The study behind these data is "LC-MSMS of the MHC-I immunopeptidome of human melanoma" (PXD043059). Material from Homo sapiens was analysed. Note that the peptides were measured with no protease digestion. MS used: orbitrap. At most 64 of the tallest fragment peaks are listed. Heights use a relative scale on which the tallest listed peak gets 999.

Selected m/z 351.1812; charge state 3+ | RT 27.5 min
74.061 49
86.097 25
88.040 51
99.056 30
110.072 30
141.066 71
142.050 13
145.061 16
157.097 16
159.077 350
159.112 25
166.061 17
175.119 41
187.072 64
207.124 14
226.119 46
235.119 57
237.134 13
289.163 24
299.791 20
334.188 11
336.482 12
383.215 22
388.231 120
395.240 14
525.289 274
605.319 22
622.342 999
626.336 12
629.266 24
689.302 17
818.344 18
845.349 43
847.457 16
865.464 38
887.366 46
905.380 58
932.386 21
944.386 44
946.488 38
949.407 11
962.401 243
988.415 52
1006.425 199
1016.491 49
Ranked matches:
1. DAGSVPHVNR [almost certain]
Mass error: +1.1 ppm; Matched intensity: 63%; Bonds covered: 6 of 9; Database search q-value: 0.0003; Source protein: Protein mono-ADP-ribosyltransferase PARP14 (PARP14, Q460N5); Species: Homo sapiens; Measured neutral mass: 1050.522 Da; Order not shown by the fragments: D1-A2, G3-V5
Marked peaks: a1 (88.040), imm. H (110.072), int GS (145.061), a2 (159.077), y1 (175.119), b2 (187.072), int PH-CO (207.124), int PH (235.119), int HV (237.134), y2 (289.163), int VPH (334.188), y3 (388.231), y4 (525.289), y5-NH3 (605.319), y5 (622.342), y8-H2O (847.457), y8 (865.464)